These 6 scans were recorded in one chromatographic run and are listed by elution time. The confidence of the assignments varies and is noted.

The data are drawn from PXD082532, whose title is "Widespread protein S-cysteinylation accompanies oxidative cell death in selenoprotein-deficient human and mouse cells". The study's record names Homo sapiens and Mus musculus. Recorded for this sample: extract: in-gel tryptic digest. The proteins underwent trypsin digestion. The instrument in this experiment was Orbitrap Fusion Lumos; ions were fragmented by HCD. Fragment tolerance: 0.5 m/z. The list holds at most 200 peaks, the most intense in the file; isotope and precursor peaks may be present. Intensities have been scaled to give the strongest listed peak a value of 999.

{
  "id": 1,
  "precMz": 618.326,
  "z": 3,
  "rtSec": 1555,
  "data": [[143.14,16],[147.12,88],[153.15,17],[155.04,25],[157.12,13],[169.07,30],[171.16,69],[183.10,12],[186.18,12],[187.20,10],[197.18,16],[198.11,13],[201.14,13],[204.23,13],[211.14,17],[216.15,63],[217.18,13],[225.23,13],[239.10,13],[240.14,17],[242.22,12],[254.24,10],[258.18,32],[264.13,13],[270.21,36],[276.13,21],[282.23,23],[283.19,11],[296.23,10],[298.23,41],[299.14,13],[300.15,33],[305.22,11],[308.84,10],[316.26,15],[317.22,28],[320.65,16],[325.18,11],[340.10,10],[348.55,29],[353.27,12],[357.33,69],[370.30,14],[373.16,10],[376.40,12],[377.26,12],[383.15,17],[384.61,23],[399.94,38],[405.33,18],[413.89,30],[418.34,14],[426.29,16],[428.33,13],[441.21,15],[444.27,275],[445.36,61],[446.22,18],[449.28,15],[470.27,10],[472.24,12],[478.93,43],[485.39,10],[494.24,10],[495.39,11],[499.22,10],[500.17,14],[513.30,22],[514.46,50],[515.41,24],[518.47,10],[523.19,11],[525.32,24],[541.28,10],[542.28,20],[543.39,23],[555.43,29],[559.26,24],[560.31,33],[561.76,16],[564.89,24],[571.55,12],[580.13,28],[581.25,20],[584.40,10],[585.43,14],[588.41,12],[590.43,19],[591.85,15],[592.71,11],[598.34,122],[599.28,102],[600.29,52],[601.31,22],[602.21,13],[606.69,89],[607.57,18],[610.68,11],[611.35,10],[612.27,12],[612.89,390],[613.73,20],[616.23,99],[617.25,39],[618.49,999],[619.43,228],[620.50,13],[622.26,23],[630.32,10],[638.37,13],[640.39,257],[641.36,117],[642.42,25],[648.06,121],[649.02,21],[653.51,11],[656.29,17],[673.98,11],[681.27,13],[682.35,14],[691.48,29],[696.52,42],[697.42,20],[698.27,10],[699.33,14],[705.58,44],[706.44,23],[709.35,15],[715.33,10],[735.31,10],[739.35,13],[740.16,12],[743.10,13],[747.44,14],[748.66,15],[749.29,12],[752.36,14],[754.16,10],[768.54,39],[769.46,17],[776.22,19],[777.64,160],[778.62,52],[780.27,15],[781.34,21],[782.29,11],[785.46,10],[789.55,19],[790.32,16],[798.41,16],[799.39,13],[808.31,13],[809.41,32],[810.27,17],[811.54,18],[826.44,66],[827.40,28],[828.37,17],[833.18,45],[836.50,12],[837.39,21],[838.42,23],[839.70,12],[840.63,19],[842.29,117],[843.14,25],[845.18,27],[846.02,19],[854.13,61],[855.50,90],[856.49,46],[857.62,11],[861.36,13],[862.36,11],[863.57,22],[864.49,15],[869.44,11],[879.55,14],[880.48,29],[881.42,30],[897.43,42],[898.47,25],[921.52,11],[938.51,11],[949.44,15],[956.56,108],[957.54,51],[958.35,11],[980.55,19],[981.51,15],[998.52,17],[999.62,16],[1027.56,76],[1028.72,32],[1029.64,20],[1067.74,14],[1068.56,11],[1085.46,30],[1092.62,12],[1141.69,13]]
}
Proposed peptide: [Acetyl]-KEGSDGPLATSKPVPAEK, 0.90
Intensity explained: 34%
Annotation: y1 = 147.12, y2 = 276.13, y6 = 640.39, y7 = 768.54, y8 = 855.50, y9 = 956.56, y9++ = 478.93, y10 = 1027.56, y10++ = 514.46, y13++ = 648.06, y16++ = 777.64, y17++ = 842.29, b1 = 171.16, b2 = 300.15, b5 = 559.26, b6 = 616.23, b8 = 826.44, b9 = 897.43, b10 = 998.52, b17++ = 854.13, y2-H2O = 258.18, y17-H2O++ = 833.18, b8-NH3 = 809.41, y4 or b4 = 444.27, b12-H2O++ or b6-H2O = 598.34, b6 13C = 617.25, y6 13C = 641.36, y7 13C = 769.46, b8-NH3 13C = 810.27, b8 13C = 827.40, y8 13C = 856.49, b9 13C = 898.47, y9 13C = 957.54, y10 13C = 1028.72

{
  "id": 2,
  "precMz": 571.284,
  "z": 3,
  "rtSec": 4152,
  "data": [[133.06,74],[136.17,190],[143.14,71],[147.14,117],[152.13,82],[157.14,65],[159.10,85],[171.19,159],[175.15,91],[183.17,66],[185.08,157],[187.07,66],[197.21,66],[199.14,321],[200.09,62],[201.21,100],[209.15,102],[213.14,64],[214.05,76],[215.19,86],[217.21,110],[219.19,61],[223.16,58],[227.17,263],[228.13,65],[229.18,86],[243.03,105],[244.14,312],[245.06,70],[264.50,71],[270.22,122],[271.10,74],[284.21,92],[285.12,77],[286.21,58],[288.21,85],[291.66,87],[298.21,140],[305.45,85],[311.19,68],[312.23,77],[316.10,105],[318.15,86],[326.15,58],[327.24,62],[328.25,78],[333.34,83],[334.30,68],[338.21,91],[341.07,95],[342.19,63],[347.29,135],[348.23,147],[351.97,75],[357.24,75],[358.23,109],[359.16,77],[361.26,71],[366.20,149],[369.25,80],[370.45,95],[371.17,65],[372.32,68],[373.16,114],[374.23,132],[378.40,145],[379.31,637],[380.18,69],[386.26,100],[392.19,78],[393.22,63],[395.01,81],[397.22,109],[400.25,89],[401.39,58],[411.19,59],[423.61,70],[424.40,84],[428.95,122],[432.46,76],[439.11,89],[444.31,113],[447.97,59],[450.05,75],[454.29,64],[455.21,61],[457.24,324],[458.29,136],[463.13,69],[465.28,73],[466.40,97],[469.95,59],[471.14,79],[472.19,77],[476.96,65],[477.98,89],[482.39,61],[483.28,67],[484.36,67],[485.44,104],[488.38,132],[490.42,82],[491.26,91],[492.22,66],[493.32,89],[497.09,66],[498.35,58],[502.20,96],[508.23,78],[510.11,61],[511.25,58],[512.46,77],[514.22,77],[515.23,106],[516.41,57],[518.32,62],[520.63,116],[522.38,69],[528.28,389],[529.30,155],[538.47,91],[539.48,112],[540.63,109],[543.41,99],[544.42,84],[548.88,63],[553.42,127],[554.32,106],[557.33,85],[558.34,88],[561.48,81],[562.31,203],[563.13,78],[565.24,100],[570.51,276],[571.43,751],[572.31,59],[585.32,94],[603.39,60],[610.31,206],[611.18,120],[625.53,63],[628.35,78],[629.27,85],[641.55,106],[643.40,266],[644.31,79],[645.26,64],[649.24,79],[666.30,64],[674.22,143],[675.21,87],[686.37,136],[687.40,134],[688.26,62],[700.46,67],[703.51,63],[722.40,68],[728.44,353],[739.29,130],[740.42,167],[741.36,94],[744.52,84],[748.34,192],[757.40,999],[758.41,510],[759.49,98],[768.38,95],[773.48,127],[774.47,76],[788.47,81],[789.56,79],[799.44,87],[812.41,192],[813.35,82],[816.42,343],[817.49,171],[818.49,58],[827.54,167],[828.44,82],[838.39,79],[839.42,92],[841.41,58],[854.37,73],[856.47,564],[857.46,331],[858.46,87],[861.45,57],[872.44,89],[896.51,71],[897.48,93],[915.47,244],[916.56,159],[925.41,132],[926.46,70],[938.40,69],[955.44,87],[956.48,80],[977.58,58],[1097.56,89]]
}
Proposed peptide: [Acetyl]-HWPFM[Oxidation]VVNDAGRPK, 0.75 / other, 0.25
Annotation: y1 = 147.14, y2 = 244.14, y3 = 400.25, y4 = 457.24, y5 = 528.28, y6 = 643.40, y7 = 757.40, y8 = 856.47, b2 = 366.20, b3 = 463.13, b4 = 610.31, y2-NH3 = 227.17, b5-H2O = 739.29, a1 = 152.13, a2 = 338.21, y7++ or b5++ = 379.31, y8++ or b6++ = 428.95, b7 or y9 = 955.44, imm W = 159.10, y4 13C = 458.29, y5 13C = 529.30, y6 13C = 644.31, y7 13C = 758.41, y8 13C = 857.46

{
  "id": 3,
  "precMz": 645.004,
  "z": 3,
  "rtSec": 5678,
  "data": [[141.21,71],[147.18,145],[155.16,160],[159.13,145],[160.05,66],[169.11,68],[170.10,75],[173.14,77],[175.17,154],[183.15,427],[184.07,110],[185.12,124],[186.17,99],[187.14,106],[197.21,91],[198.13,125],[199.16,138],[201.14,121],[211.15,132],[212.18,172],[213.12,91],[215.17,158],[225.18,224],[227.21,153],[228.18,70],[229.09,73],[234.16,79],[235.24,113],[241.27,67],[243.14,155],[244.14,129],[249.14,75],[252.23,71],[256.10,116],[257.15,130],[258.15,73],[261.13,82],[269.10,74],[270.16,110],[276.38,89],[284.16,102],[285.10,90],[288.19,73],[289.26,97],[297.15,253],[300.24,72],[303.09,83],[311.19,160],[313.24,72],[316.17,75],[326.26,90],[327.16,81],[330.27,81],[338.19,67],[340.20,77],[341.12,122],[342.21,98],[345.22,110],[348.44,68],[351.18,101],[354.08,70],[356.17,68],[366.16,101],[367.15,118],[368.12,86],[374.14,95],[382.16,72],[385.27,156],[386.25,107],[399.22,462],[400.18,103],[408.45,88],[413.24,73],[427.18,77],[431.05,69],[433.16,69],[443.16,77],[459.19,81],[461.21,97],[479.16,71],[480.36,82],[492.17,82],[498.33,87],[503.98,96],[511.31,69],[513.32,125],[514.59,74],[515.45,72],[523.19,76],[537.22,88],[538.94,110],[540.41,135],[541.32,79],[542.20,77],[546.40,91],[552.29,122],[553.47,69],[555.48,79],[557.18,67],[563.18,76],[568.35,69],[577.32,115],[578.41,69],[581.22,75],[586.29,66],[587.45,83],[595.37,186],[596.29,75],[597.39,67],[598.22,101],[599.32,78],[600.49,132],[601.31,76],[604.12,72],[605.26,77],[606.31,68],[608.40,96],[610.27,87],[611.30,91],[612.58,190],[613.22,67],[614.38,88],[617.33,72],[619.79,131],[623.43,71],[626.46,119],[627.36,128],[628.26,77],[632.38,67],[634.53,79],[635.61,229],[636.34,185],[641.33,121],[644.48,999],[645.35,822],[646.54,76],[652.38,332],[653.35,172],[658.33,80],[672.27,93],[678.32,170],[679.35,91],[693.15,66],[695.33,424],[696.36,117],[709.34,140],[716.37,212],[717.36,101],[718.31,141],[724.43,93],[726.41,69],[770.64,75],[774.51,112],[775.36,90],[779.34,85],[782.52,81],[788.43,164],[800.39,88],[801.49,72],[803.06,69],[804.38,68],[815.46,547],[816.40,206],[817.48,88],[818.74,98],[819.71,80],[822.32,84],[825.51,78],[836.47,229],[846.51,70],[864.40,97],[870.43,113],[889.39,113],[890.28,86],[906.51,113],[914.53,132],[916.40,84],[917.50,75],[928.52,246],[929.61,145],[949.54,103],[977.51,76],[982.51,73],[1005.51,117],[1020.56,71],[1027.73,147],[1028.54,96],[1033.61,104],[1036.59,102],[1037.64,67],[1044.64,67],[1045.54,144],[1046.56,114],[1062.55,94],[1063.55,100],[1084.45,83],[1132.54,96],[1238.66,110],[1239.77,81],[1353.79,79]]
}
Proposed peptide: [Delta:H(2)C(2)]-VGNPWDPNVLYGPLHTK, 0.85 / other, 0.15
Intensity explained: 20%
Annotation: y1 = 147.18, y3 = 385.27, y4 = 498.33, y5 = 595.37, y6 = 652.38, y7 = 815.46, y8 = 928.52, y11 = 1238.66, y12 = 1353.79, y13++ = 770.64, b2 = 183.15, b3 = 297.15, b6 = 695.33, b8 = 906.51, b9 = 1005.51, b11++ = 641.33, b6-NH3 = 678.32, a2 = 155.16, imm W = 159.13, y5 13C = 596.29, y6 13C = 653.35, b6-NH3 13C = 679.35, b6 13C = 696.36, y7 13C = 816.40, y8 13C = 929.61, y11 13C = 1239.77

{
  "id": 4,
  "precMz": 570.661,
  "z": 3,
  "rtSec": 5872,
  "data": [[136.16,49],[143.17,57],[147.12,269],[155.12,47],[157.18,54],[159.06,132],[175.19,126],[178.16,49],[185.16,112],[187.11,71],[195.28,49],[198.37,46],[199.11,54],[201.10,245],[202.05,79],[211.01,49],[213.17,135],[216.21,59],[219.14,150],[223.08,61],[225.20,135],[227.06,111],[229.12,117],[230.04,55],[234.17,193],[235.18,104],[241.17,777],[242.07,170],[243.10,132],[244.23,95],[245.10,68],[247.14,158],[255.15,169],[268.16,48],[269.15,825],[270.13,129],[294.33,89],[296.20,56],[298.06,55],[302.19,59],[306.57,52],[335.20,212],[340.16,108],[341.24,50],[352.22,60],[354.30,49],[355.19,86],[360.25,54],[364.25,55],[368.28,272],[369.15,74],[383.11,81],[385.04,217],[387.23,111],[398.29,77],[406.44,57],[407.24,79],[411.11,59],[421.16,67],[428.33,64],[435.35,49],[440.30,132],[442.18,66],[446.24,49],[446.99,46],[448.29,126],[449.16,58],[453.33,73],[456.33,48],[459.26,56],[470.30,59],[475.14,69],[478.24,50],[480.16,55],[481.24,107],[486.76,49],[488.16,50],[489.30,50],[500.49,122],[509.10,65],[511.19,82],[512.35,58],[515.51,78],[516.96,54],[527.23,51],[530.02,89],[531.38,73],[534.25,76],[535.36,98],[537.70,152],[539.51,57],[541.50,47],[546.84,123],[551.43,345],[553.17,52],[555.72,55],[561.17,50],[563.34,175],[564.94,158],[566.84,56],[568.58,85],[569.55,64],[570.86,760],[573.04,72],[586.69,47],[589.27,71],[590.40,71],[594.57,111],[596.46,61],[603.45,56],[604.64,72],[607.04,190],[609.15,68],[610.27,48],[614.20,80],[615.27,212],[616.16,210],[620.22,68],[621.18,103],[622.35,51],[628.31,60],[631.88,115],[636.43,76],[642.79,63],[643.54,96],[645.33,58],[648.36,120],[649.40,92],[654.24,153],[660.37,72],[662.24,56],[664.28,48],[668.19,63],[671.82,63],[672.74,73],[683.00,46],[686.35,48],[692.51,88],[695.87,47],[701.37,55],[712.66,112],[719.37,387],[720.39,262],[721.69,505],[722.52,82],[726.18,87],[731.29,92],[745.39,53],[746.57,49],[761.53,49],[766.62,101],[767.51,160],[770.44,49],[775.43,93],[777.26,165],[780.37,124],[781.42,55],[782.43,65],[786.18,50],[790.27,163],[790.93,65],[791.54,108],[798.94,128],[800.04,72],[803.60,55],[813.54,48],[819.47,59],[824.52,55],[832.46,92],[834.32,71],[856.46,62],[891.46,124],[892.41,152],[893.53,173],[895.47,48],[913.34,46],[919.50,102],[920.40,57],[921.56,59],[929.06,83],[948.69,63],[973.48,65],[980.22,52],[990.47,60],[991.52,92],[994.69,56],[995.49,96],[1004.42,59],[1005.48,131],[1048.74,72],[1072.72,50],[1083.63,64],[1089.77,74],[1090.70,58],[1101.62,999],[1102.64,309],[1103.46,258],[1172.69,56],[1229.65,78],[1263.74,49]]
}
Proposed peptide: [Delta:H(2)C(2)]-IEVIKPGDLGVDLTSK, 0.80 / other, 0.20
Annotation: y1 = 147.12, y2 = 234.17, y3 = 335.20, y4 = 448.29, y5 = 563.34, y7 = 719.37, y8 = 832.46, y11 = 1101.62, y11++ = 551.43, y12 = 1229.65, y12++ = 615.27, y14++ = 721.69, b2 = 269.15, b3 = 368.28, b4 = 481.24, b9 = 991.52, b12++ = 631.88, a2 = 241.17, a3 = 340.16, prec-H2O+++ = 564.94, b3 13C = 369.15, y11 13C = 1102.64

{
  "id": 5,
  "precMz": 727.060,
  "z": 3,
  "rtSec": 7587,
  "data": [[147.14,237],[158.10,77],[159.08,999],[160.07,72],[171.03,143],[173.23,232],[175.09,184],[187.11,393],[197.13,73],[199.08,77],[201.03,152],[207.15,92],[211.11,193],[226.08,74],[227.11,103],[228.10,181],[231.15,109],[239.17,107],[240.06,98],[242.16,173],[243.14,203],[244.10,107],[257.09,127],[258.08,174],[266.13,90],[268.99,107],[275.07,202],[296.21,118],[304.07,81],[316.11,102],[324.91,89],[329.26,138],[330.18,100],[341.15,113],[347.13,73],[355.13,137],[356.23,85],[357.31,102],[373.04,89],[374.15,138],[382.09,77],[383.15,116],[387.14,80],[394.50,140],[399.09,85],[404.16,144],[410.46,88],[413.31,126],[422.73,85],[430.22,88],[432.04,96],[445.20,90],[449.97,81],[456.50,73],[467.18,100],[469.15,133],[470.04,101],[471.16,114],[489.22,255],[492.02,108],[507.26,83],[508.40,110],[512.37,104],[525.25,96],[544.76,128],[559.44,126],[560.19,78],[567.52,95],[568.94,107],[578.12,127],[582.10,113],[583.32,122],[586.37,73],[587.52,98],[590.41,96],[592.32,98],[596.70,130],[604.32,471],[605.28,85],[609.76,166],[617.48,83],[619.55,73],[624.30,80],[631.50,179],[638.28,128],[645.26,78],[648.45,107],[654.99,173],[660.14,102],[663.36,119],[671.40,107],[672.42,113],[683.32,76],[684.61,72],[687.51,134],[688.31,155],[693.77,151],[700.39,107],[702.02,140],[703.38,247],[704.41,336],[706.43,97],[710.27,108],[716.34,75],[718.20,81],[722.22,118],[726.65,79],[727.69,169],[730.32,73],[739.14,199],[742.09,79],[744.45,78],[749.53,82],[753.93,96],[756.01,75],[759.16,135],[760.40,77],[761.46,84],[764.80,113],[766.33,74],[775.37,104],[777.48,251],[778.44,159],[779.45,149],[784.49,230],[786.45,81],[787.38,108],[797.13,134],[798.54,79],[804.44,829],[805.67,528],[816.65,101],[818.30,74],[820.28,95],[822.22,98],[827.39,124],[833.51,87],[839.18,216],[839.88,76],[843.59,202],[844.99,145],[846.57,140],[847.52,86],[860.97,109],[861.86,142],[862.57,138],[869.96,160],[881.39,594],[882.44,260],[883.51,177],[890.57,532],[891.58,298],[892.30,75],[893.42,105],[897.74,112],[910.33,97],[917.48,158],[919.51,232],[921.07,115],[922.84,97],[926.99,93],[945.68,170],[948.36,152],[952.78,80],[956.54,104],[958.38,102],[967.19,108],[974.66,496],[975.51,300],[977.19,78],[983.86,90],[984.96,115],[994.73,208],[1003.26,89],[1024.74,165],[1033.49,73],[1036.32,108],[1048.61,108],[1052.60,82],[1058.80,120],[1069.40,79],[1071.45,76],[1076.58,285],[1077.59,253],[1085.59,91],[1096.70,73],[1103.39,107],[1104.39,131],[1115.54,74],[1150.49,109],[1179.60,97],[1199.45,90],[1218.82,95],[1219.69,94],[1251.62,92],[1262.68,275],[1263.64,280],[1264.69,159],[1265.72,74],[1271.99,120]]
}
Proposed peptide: KGLTLIELWEGLTVDDVQK plus a sodium ion in place of a proton (+21.982 Da), site not determined, 0.90
Annotation: y1 = 147.14, y4 = 489.22, y5 = 604.32, y6 = 703.38, y7 = 804.44, y8 = 917.48, y9 = 974.66, y11++ = 645.26, y12++ = 702.02, b9 = 1076.58, b11 = 1262.68, b13++ = 739.14, y5-H2O = 586.37, y7-H2O = 786.45, a2 = 158.10, b7 or y13++ = 777.48, b8 or y15++ = 890.57, imm W = 159.08, y5 13C = 605.28, y9 13C = 975.51

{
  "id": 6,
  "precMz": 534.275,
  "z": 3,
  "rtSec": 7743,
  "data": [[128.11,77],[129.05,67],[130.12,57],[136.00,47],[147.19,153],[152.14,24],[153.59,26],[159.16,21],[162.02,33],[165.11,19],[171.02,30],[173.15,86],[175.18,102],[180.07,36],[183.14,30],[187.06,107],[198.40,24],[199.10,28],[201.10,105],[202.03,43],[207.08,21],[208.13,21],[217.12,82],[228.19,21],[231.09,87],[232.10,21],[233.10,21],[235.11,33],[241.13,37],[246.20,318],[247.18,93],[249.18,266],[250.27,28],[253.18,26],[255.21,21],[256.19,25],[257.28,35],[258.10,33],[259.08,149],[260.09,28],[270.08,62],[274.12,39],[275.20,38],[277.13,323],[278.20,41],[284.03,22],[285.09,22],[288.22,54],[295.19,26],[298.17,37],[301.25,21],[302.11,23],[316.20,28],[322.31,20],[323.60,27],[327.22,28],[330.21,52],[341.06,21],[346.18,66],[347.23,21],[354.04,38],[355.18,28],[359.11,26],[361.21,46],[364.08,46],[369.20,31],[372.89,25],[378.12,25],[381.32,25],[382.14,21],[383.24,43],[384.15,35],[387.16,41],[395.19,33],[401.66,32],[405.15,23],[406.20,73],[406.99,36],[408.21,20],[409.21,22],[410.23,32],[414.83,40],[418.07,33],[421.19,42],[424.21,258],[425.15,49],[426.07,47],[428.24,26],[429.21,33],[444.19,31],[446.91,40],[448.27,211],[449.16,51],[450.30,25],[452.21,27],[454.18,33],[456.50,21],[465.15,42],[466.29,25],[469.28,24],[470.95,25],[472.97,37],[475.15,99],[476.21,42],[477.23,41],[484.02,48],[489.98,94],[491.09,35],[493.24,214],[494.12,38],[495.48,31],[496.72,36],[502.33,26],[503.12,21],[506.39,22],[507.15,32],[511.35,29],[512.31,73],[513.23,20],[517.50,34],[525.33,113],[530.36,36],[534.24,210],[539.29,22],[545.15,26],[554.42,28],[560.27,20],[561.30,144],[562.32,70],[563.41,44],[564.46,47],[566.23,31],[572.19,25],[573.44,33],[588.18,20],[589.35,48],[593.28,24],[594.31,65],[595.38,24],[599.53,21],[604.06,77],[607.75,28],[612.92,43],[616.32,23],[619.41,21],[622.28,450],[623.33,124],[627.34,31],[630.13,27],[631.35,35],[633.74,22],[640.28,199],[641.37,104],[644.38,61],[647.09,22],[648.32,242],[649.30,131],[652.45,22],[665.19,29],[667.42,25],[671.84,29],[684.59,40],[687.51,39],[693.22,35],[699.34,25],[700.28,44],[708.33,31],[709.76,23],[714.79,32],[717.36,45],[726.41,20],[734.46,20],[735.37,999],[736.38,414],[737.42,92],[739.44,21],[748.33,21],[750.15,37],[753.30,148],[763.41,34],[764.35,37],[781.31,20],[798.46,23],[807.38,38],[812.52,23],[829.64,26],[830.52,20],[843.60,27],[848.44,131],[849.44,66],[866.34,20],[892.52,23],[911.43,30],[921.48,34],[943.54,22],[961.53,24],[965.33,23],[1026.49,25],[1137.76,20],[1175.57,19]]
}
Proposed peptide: [Acetyl]-SFFSEIISSISDVK, 0.85 / other, 0.15
Intensity explained: 42%
Annotation: y1 = 147.19, y2 = 246.20, y3 = 361.21, y4 = 448.27, y5 = 561.30, y6 = 648.32, y7 = 735.37, y8 = 848.44, y9 = 961.53, b2 = 277.13, b3 = 424.21, b5 = 640.28, b6 = 753.30, b2-H2O = 259.08, b4-H2O = 493.24, b5-H2O = 622.28, a2 = 249.18, b3 13C = 425.15, y4 13C = 449.16, b4-H2O 13C = 494.12, y5 13C = 562.32, b5-H2O 13C = 623.33, b5 13C = 641.37, y6 13C = 649.30, y8 13C = 849.44